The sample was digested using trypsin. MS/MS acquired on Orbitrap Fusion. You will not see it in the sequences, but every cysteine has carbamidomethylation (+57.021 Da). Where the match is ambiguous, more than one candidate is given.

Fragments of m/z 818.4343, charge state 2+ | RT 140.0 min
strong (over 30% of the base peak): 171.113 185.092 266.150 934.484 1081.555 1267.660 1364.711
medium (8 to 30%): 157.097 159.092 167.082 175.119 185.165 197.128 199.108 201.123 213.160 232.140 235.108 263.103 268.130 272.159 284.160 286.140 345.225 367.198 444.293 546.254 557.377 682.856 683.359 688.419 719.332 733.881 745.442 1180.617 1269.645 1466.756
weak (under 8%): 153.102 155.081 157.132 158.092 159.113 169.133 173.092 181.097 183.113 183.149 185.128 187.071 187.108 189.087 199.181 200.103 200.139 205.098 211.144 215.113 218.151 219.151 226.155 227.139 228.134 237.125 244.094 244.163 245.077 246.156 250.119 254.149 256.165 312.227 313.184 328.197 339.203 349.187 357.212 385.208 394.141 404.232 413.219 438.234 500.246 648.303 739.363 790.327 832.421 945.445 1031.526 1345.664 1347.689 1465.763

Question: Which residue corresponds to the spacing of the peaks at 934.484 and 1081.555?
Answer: Gap of 147.071 observed, consistent with residue mass 147.068 for phenylalanine (F).

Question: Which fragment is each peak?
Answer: 175.119: y1, 232.140: y2, 345.225: y3, 444.293: y4, 557.377: y5, 688.419: y6, 934.484: y8, 1081.555: y9, 1180.617: y10, 1267.660: y11, 1364.711: y12, 682.856: y12^2+, 1465.763: y13, 171.113: b2, 272.159: b3, 158.092: y1-17, 215.113: y2-17, 328.197: y3-17, 1347.689: y12-17, 153.102: b2-18, 254.149: b3-18, 438.234: b5-18, 244.163: a3, 157.097: int. PS-28, 159.113: int. SV-28, 167.082: int. PS-18, 181.097: int. TP-18, 183.113: int. VT-18, 185.092: int. PS, 185.165: int. LV-28, 187.108: int. SV, 199.108: int. TP, 201.123: int. VT, 213.160: int. LV, 266.150: int. PSV-18, 268.130: int. TPS-18, 284.160: int. PSV, 286.140: int. TPS, 385.208: int. VTPS, 394.141: int. FDM, 546.254: int. PSVFD, 683.359: y12^2+ 13C

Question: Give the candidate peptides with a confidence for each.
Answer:
#1 AVTPSVFDMMLVLGR (99%)
Looks chimeric with: DFTPVCTTEFGAVAQLADEWAK (3+, m/z 819.38): 218.151: y2, 263.103: b2, 404.232: y3, 648.303: y5, 719.332: y6, 832.421: y7